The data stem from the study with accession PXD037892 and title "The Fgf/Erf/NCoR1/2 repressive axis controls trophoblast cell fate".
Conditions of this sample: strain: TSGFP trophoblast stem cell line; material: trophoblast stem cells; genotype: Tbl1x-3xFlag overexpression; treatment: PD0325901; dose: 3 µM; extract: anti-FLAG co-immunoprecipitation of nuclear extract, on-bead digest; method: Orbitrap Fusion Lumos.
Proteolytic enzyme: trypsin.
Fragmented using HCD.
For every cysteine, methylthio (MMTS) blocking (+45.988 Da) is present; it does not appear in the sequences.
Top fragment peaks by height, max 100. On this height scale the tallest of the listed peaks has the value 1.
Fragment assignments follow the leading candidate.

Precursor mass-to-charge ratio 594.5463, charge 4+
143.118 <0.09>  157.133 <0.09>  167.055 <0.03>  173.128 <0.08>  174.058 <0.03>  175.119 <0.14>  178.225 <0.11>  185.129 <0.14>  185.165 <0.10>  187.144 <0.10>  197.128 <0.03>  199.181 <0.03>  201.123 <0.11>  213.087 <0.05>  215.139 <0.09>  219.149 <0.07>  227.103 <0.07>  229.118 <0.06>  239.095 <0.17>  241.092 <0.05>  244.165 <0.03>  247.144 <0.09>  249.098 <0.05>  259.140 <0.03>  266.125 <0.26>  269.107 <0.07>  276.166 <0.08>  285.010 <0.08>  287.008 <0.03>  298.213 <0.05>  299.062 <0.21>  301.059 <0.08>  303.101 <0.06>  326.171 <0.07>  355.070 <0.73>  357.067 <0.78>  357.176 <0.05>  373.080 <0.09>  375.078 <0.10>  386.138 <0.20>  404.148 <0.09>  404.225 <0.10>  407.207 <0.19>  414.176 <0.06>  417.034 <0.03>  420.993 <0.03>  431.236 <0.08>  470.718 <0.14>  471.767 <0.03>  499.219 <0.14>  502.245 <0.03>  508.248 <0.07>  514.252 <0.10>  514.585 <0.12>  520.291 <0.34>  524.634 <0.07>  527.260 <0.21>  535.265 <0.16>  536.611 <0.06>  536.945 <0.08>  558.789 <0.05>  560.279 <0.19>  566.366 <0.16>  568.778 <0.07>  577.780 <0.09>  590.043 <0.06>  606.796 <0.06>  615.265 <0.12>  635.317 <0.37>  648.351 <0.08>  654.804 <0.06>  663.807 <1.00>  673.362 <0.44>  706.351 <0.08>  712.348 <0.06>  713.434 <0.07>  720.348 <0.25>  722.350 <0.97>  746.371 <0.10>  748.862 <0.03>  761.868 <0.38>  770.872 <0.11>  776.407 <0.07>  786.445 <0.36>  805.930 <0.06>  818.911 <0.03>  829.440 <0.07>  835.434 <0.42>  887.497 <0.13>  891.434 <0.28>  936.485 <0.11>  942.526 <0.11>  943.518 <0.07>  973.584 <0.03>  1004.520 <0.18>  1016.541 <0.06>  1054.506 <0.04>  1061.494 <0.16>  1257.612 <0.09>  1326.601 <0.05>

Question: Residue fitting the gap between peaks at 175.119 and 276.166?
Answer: It works out to 101.047, which fits threonine (T) (residue mass 101.048).

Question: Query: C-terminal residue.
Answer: That is arginine (R).

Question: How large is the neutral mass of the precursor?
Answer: Using (m/z − 1.00728) × 4, the mass is 2374.156 Da.

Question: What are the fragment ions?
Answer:
  175.119 y1 +R
  276.166 y2 +T
  407.207 y3 +M
  520.291 y4 +I
  635.317 y5 +D
  722.350 y6 +S
  835.434 y7 +L
  936.485 y8 +T
  560.279 y20(4+)
  266.125 b2 +HQ
  615.265 b5 +PDH
  414.176 b7(2+) +PD
  470.718 b8(2+) +L
  527.260 b9(2+) +L
  577.780 b10(2+) +T
  1326.601 b12 +GD
  663.807 b12(2+)
  720.348 b13(2+) +L
  770.872 b14(2+) +T
  514.252 b14(3+)
  259.140 y2-NH3
  249.098 b2-NH3
  568.778 b10-H2O(2+)
  654.804 b12-H2O(2+)
  761.868 b14-H2O(2+)
  590.043 prec-H2O(4+)
  173.128 LS-CO internal
  187.144 LT-CO internal
  197.128 LT-H2O internal
  201.123 LS internal
  213.087 PD internal
  215.139 LT internal
  229.118 DL internal
  326.171 PDL internal
  514.585 b14(3+) iso1

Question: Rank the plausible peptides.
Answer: HQPDHPDLLTGDLTLSDIMTR (confident, 99%)